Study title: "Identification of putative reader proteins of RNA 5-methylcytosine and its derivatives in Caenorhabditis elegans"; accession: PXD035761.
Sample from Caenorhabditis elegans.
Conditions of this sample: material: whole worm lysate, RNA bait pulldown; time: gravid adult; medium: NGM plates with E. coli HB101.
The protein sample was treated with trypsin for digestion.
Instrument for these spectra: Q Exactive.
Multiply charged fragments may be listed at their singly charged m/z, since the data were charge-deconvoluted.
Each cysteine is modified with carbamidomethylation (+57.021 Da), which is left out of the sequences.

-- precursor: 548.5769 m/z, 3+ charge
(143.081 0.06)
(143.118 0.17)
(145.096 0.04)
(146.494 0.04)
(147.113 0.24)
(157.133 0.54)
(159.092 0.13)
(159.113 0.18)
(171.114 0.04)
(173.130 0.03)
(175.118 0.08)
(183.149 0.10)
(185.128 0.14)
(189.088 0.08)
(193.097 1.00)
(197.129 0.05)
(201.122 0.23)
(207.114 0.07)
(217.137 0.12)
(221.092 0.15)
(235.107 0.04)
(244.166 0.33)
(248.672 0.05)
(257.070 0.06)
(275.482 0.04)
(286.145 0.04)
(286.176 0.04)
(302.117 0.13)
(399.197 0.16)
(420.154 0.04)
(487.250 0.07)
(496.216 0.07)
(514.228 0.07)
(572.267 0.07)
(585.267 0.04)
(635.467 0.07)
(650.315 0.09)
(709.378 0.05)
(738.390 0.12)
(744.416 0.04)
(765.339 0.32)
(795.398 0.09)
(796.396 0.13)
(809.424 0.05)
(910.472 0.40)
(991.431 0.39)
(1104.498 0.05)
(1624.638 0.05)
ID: GYSTMLGYWADHDK, confident, 99%
Elemental formula: C74H102N18O23S; Calculated mass: 1642.7086 Da; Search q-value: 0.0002; Source protein: Medium-chain acyl-CoA ligase ACSF2, mitochondrial (acs-2, O18693); Organism: Caenorhabditis elegans; Neutral mass: 1642.709 Da; Order taken from the database: G1-Y2, S3-M5, G7-W9, H12-D13
Fragment ions:
(143.081 0.06) <unassigned>
(143.118 0.17) <unassigned>
(145.096 0.04) <unassigned>
(146.494 0.04) <unassigned>
(147.113 0.24) <y1>
(157.133 0.54) <unassigned>
(159.092 0.13) <immonium W>
(159.113 0.18) <unassigned>
(171.114 0.04) <unassigned>
(173.130 0.03) <unassigned>
(175.118 0.08) <unassigned>
(183.149 0.10) <unassigned>
(185.128 0.14) <unassigned>
(189.088 0.08) <unassigned>
(193.097 1.00) <a2>
(197.129 0.05) <unassigned>
(201.122 0.23) <unassigned>
(207.114 0.07) <unassigned>
(217.137 0.12) <unassigned>
(221.092 0.15) <b2>
(235.107 0.04) <unassigned>
(244.166 0.33) <unassigned>
(248.672 0.05) <unassigned>
(257.070 0.06) <unassigned>
(275.482 0.04) <unassigned>
(286.145 0.04) <unassigned>
(286.176 0.04) <unassigned>
(302.117 0.13) <unassigned>
(399.197 0.16) <y3>
(420.154 0.04) <unassigned>
(487.250 0.07) <unassigned>
(496.216 0.07) <y8 2+>
(514.228 0.07) <y4>
(572.267 0.07) <unassigned>
(585.267 0.04) <y5>
(635.467 0.07) <unassigned>
(650.315 0.09) <unassigned>
(709.378 0.05) <unassigned>
(738.390 0.12) <unassigned>
(744.416 0.04) <unassigned>
(765.339 0.32) <unassigned>
(795.398 0.09) <unassigned>
(796.396 0.13) <unassigned>
(809.424 0.05) <unassigned>
(910.472 0.40) <unassigned>
(991.431 0.39) <y8>
(1104.498 0.05) <y9>
(1624.638 0.05) <unassigned>